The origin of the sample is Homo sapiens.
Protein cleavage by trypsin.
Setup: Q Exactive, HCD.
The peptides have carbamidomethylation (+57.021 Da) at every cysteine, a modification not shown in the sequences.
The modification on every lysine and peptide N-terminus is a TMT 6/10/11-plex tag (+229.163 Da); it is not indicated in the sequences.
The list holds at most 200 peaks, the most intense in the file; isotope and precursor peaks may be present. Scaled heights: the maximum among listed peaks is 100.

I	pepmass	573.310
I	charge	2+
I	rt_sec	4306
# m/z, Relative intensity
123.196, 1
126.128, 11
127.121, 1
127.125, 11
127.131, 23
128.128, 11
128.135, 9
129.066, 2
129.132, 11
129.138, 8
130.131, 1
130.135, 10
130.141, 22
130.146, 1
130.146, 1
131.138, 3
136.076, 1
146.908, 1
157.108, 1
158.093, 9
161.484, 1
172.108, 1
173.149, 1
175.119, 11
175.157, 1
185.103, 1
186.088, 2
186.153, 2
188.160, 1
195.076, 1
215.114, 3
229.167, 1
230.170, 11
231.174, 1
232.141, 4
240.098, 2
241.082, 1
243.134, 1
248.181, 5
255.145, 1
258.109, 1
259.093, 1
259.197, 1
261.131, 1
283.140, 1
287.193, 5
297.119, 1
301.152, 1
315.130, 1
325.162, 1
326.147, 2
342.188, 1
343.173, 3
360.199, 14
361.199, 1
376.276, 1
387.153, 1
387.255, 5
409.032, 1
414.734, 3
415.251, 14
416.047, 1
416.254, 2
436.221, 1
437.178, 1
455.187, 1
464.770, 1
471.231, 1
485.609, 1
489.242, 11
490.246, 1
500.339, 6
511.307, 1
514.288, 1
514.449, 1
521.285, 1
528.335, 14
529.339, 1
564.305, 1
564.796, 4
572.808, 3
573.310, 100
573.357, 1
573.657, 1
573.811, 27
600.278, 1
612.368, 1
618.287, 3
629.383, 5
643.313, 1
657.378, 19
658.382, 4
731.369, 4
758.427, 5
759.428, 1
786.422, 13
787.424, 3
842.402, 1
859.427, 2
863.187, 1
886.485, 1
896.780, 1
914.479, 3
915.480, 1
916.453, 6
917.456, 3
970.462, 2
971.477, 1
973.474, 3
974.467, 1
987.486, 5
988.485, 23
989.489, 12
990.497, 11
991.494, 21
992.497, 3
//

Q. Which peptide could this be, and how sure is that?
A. GQLEEQGR [0.99]

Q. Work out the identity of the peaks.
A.
mz,ion
126.128,tag reporter
127.121,tag reporter
127.125,tag reporter
127.131,tag reporter
128.128,tag reporter
128.135,tag reporter
129.132,tag reporter
129.138,tag reporter
130.131,tag reporter
130.135,tag reporter
130.141,tag reporter
130.146,tag reporter
130.146,tag reporter
131.138,tag reporter
157.108,y1-H2O
158.093,y1-NH3
175.119,y1
186.088,QG internal
215.114,y2-NH3
230.170,whole tag
231.174,whole tag M+1
232.141,y2
240.098,EQ-H2O internal
241.082,EE-H2O internal
243.134,LE internal
258.109,EQ internal
259.093,EE internal
259.197,a1
287.193,b1
297.119,EQG-H2O internal
315.130,EQG internal
342.188,y3-H2O
343.173,y3-NH3
360.199,y3
361.199,y3 M+1
387.153,EEQ internal
387.255,a2
415.251,b2
416.254,b2 M+1
471.231,y4-H2O
489.242,y4
490.246,y4 M+1
500.339,a3
511.307,b3-NH3
528.335,b3
529.339,b3 M+1
564.305,precursor-H2O++
564.796,precursor-NH3++
573.310,precursor++
573.811,precursor++ M+1
600.278,y5-H2O
618.287,y5
629.383,a4
657.378,b4
658.382,b4 M+1
731.369,y6
758.427,a5
759.428,a5 M+1
786.422,b5
787.424,b5 M+1
842.402,y7-NH3
859.427,y7
886.485,a6
914.479,b6
915.480,b6 M+1

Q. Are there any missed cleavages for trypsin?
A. None.

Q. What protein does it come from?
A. FYVE and coiled-coil domain-containing protein 1 (FYCO1, Q9BQS8), residues 1030 to 1037.

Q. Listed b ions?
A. b1, b2, b3, b4, b5 and b6.

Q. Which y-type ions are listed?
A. y1, y2, y3, y4, y5, y6 and y7.